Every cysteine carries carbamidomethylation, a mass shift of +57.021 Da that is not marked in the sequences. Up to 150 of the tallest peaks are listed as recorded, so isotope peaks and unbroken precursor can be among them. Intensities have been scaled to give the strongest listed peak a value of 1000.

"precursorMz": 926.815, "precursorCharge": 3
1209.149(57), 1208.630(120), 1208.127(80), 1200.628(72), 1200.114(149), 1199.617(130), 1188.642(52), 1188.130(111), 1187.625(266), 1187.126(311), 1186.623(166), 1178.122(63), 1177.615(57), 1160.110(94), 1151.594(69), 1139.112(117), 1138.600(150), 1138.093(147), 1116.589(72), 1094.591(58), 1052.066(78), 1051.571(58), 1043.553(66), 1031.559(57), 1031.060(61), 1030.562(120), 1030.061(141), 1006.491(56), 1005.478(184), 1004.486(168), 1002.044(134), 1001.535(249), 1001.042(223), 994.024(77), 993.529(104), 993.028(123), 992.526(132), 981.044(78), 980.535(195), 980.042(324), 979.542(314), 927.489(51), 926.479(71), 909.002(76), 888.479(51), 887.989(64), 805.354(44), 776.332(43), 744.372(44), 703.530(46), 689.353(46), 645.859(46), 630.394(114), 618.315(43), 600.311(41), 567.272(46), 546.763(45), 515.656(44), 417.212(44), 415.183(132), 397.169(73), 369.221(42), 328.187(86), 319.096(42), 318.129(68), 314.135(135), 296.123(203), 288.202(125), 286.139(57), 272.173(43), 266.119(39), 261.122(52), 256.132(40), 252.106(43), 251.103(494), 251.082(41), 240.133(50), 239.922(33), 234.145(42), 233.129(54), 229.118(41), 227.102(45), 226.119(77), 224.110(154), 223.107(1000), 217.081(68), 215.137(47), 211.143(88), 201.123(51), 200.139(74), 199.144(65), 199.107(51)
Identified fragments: -
Peptide candidates: no reliable match

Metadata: Digest: trypsin. Fragmentation: HCD.